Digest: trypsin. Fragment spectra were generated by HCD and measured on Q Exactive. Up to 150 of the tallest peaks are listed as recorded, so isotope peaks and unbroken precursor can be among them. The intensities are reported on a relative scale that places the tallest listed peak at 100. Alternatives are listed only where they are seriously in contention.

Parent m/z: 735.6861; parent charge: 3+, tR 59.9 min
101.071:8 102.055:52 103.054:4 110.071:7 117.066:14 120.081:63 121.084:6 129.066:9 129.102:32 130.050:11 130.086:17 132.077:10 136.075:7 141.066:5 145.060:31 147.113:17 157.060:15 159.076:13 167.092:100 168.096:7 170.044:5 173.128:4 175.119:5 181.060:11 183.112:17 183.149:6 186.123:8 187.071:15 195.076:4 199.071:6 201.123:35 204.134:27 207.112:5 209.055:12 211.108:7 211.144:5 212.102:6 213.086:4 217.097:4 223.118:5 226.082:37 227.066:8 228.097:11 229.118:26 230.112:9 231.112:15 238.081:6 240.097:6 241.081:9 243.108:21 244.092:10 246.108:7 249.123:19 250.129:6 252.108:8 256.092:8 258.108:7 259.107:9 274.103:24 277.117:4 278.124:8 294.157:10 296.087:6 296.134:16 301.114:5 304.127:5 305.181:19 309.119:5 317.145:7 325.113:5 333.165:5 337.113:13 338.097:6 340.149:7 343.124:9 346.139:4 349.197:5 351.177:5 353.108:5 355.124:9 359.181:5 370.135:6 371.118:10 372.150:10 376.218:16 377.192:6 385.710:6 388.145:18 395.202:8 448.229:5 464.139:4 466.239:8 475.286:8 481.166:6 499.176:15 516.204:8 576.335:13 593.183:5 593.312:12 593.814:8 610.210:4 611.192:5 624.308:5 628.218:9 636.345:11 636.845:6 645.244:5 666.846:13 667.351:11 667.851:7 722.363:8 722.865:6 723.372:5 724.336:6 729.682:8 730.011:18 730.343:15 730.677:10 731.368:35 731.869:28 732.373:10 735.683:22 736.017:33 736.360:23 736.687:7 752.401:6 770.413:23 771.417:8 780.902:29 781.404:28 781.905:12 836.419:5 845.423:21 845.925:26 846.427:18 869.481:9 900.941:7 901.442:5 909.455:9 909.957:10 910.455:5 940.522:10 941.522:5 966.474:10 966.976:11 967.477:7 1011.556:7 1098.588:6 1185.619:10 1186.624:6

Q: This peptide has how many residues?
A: Number of residues: 21.

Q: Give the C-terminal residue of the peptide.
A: Lysine (K)

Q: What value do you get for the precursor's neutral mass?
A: 2204.036 Da, where the mass equals 3 times (m/z − 1.00728).

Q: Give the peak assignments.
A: y1 +K = 147.11; y2 +G = 204.13; y3 +T = 305.18; y4 +A = 376.22; y5 +V = 475.29; y6 +T = 576.34; y7 +H[Carbamidomethyl] = 770.41; y7^2 = 385.71; y8 +V = 869.48; y9 +A = 940.52; y10 +A = 1011.56; y11 +S = 1098.59; y12 +S = 1185.62; y12^2 = 593.31; y13^2 +F = 666.85; y14^2 +E = 731.37; y15^2 +V = 780.90; y16^2 +E = 845.42; y17^2 +Q = 909.46; y18^2 +N = 966.47; b2 +SG = 145.06; b3 +E = 274.10; b4 +N = 388.15; b5 +Q = 516.20; b6 +E = 645.24; y1-H2O = 129.10; y1-NH3 = 130.09; y2-H2O = 186.12; y7-H2O = 752.40; y14-H2O^2 = 722.36; y16-H2O^2 = 836.42; y17-NH3^2 = 900.94; b3-H2O = 256.09; b4-H2O = 370.14; b4-NH3 = 371.12; b5-NH3 = 499.18; b6-NH3 = 628.22; a2 = 117.07; a3 = 246.11; parent-H2O^3 = 729.68; parent-NH3^3 = 730.01; parent^3 = 735.68; int SA-H2O = 141.07; int SA = 159.08; int TV-CO = 173.13; int TV-H2O = 183.11; int GE = 187.07; int TV = 201.12; int EV-H2O = 211.11; int SAA-H2O = 212.10; int EN-H2O = 226.08; int EV = 229.12; int SAA = 230.11; int QE-H2O = 240.10; int NQ = 243.11; int EN = 244.09; int EF-CO = 249.12; int QE = 258.11; int EF-H2O = 259.11; int EF = 277.12; int H[Carbamidomethyl]T-H2O = 278.12; int VH[Carbamidomethyl] = 294.16; int H[Carbamidomethyl]T = 296.13; int GEN = 301.11; int SSAA = 317.15; int ENQ = 372.15; int VH[Carbamidomethyl]T-H2O = 377.19; int VH[Carbamidomethyl]T = 395.20; int AVH[Carbamidomethyl]T = 466.24; imm. Q = 101.07; imm. E = 102.06; imm. H = 110.07; imm. F = 120.08; imm. F M+1 = 121.08; y12^2 M+1 = 593.81; y13^2 M+1 = 667.35; y13^2 M+2 = 667.85; y14-H2O^2 M+1 = 722.87; y14-H2O^2 M+2 = 723.37; parent-NH3^3 M+1 = 730.34; parent-NH3^3 M+2 = 730.68; y14^2 M+1 = 731.87; y14^2 M+2 = 732.37; parent^3 M+1 = 736.02; y7 M+1 = 771.42; y15^2 M+1 = 781.40; y15^2 M+2 = 781.91; y16^2 M+1 = 845.93; y16^2 M+2 = 846.43; y17-NH3^2 M+1 = 901.44; y17^2 M+1 = 909.96; y17^2 M+2 = 910.46; y9 M+1 = 941.52; y18^2 M+1 = 966.98; y18^2 M+2 = 967.48; y12 M+1 = 1186.62

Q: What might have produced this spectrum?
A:
* SGENQEVEFSSAAVH[Carbamidomethyl]TVATGK [fairly high]

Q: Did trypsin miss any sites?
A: None were missed.

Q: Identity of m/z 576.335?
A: m/z: 576.335 | Ion: y6 | Description: the last 6 residues (TVATGK), charge 1+